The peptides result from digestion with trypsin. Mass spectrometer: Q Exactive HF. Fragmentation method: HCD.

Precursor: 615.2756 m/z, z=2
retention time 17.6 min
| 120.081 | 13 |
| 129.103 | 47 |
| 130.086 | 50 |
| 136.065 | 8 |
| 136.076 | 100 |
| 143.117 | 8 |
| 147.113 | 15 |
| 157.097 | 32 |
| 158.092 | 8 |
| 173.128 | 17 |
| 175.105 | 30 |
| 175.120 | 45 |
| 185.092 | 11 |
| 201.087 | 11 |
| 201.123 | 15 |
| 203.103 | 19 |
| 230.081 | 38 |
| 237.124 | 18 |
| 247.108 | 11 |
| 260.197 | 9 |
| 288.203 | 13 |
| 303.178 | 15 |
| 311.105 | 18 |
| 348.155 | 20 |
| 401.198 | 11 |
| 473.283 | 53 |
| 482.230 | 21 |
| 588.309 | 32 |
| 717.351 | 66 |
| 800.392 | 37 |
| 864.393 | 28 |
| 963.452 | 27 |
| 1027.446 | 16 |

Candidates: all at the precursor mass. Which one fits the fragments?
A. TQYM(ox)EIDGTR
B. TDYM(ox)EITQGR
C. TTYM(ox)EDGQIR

Answer: C, TTYM(ox)EDGQIR.

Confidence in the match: 0.99
Peak identities: 175.120: y1 | 288.203: y2 | 473.283: y4 | 588.309: y5 | 717.351: y6 | 864.393: y7 | 1027.446: y8 | 203.103: b2 | 158.092: y1-NH3 | 800.392: y7-CH4SO | 963.452: y8-CH4SO | 185.092: b2-H2O | 348.155: b3-H2O | 175.105: a2 | 311.105: int YM(ox) | 136.076: Y immonium